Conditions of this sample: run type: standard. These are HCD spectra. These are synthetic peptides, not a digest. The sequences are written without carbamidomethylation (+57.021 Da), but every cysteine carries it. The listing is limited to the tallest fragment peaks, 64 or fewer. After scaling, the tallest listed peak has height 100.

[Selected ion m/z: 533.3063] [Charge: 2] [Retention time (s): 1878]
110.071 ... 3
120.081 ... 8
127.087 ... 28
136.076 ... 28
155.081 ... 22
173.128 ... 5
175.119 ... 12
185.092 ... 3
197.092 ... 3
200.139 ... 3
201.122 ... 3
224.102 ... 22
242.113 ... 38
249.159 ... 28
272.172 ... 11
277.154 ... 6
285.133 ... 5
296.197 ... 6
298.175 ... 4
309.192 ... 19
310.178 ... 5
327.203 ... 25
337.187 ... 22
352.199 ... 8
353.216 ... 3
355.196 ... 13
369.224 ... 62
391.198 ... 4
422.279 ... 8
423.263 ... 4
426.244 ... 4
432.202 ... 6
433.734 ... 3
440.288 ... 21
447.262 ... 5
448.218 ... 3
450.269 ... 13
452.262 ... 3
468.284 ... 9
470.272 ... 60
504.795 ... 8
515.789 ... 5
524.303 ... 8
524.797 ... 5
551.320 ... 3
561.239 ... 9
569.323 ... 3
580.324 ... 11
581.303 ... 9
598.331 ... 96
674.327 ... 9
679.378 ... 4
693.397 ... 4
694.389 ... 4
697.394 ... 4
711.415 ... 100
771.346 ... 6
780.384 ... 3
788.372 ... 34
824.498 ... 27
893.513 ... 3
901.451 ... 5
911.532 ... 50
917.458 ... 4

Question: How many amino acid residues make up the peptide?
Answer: It contains 10 residues.

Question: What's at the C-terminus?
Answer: Arginine [R].

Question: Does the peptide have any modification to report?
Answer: No, there is none to report.

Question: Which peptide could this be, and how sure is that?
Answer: GPSLLQTPPR - secure

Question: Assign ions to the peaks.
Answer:
a2: 127.087
b2: 155.081
int. SL-CO: 173.128
y1: 175.119
int. PS: 185.092
int. SL: 201.122
b3-H2O: 224.102
b3: 242.113
y2: 272.172
int. PSL: 298.175
a4: 327.203
b4-H2O: 337.187
y3-NH3: 352.199
b4: 355.196
y3: 369.224
a5: 440.288
y8-H2O²⁺: 447.262
b5-H2O: 450.269
y4-H2O: 452.262
b5: 468.284
y4: 470.272
y9²⁺: 504.795
p-H2O²⁺: 524.303
p-NH3²⁺: 524.797
y5-H2O: 580.324
y5-NH3: 581.303
y5: 598.331
b7-H2O: 679.378
y6-NH3: 694.389
b7: 697.394
y6: 711.415
y7: 824.498
y8-H2O: 893.513
y8: 911.532